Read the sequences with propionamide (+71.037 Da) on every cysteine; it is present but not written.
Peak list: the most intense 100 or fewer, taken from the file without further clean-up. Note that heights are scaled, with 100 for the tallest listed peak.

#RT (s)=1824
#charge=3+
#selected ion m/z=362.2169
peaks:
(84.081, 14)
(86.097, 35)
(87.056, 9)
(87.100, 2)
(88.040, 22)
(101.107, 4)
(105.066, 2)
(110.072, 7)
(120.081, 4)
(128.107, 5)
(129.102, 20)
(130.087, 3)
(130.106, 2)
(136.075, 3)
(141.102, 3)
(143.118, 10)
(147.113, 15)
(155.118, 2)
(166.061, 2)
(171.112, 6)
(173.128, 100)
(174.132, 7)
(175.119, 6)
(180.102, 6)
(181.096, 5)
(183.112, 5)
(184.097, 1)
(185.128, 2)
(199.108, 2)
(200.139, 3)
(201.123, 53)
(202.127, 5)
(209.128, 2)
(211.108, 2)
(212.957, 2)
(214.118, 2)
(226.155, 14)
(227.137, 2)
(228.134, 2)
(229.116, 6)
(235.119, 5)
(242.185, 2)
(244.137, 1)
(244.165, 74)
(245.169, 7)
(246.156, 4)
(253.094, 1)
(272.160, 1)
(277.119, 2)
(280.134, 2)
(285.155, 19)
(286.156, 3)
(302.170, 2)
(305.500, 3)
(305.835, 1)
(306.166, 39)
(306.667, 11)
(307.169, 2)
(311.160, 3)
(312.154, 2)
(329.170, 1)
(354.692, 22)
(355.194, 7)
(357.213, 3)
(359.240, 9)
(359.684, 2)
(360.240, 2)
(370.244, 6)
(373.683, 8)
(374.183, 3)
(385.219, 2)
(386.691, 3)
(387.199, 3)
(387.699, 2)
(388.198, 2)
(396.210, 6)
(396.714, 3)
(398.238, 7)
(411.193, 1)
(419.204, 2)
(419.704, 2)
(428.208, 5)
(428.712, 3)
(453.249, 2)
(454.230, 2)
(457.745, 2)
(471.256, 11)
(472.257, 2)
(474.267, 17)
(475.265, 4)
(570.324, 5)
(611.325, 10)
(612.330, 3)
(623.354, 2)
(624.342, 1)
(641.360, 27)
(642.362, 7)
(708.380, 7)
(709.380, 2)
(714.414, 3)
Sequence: SIAVNIKDPK
Est. probability: 99%
Modifications: none
Calculated mass: 1083.6288 Da
Mass error: +0.1 ppm
Intensity explained: 60%
Bond coverage: 6 of 9
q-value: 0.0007
Protein's organism: Bos taurus
Observed mass: 1083.629 Da
Order not shown by the fragments: S1-I2, N5-K7
Peak assignments: 84.081 (imm K-NH3), 86.097 (imm L/I), 87.056 (imm N), 87.100 (imm L/I 13C), 88.040 (imm D), 101.107 (imm K), 129.102 (y(1)-H2O), 130.087 (y(1)-NH3), 130.106 (y(1)-H2O 13C), 143.118 (internal-AV-CO), 147.113 (y(1)), 171.112 (internal-AV), 173.128 (a(2)), 174.132 (a(2) 13C), 180.102 (y(3)++), 183.112 (b(2)-H2O), 185.128 (internal-IA), 200.139 (internal-NI-CO), 201.123 (b(2)), 202.127 (b(2) 13C), 214.118 (internal-VN), 226.155 (y(2)-H2O), 227.137 (y(2)-NH3), 228.134 (internal-NI), 242.185 (internal-IK), 244.165 (y(2)), 245.169 (y(2) 13C), 272.160 (b(3)), 285.155 (internal-AVN), 286.156 (internal-AVN 13C), 357.213 (internal-IKD), 398.238 (y(7)-H2O++), 471.256 (internal-NIKD), 472.257 (internal-NIKD 13C), 714.414 (y(6))
Looks chimeric with: DLM[Oxidation]PHDLAR, charge 3, m/z 361.85; its peaks: 175.119 (y(1)), 229.116 (b(2)), 246.156 (y(2)), 359.240 (y(3)), 474.267 (y(4)), 611.325 (y(5)), 708.380 (y(6))

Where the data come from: Organism: Bos taurus. Digest: trypsin. The mass spectrometer was Q Exactive HF.